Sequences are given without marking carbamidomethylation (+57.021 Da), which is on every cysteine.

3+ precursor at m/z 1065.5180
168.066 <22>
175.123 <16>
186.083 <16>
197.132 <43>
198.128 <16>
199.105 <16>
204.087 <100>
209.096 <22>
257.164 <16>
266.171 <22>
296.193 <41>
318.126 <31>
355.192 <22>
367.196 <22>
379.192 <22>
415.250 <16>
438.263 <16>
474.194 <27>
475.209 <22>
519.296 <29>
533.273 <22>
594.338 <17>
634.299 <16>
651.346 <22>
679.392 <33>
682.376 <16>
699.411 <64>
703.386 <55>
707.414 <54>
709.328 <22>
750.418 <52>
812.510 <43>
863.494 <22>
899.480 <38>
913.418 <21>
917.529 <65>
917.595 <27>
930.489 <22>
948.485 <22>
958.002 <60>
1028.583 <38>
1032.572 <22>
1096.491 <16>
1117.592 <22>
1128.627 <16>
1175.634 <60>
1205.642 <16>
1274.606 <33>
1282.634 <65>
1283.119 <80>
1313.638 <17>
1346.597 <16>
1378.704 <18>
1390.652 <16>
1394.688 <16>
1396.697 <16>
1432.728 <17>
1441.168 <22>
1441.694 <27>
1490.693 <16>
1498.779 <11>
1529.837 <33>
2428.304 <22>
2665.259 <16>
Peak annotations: y6 = 707.414 | y8 = 917.529 | y9 = 1032.572 | y11 = 1378.704 | y22++ = 1282.634 | y23 = 2665.259 | y24++ = 1390.652 | y25++ = 1441.168 | y26++ = 1490.693 | b4 = 415.250 | b2-H2O = 197.132 | b3-H2O = 296.193 | b14-H2O = 1441.694 | int. TDT = 318.126 | int. PGFGD = 474.194 | int. KCW = 475.209
Candidate peptides:
1) LTVTDTPGFGDQINNDKCWDPILGYINK: fairly confident
Formula: C142H216N36O46S
Matched intensity: 27%
Bonds covered: 9 of 27
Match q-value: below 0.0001
Observed mass: 3193.532 Da
Residues whose order the peaks leave open: L1-T2, P7-K17, C18-W19, P21-I22, L23-K28

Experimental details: Origin (species): Sus scrofa domesticus. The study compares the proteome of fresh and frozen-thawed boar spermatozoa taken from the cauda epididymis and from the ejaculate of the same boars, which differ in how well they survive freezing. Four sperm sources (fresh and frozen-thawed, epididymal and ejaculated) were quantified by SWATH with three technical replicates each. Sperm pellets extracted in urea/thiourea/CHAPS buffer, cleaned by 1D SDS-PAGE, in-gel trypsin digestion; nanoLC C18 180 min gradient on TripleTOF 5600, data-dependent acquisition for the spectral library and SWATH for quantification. Proteins were cut into peptides with trypsin. Data acquired on TripleTOF 5600.